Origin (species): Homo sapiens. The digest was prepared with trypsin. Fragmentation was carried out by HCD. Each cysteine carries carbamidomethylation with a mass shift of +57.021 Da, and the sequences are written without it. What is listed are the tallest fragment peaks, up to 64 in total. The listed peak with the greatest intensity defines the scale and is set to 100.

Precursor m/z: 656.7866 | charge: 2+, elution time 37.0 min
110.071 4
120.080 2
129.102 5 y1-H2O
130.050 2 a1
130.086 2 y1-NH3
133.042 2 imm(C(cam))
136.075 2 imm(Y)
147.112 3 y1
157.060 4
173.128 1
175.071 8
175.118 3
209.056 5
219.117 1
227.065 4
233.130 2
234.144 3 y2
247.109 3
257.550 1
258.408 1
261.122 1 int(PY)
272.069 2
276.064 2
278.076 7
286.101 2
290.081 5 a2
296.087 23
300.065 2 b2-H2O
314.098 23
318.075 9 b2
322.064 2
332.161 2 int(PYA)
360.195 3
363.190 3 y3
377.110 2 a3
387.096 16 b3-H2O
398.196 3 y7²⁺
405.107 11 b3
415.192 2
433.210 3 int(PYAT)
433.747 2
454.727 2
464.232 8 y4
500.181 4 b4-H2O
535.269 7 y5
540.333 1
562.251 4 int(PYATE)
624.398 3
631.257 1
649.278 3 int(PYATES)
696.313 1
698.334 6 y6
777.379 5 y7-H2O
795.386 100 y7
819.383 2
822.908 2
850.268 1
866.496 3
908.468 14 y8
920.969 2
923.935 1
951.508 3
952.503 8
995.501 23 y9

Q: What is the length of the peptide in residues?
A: Residues: 11.

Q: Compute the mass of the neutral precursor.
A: A neutral mass of 1311.559 Da follows from (m/z − 1.00728) × 2.

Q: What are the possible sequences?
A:
1. (ac)-DCSLPYATESK	99%

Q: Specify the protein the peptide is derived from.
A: Fibulin-1 (FBLN1, P23142), residues 49 to 59.

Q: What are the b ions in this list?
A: b2 and b3.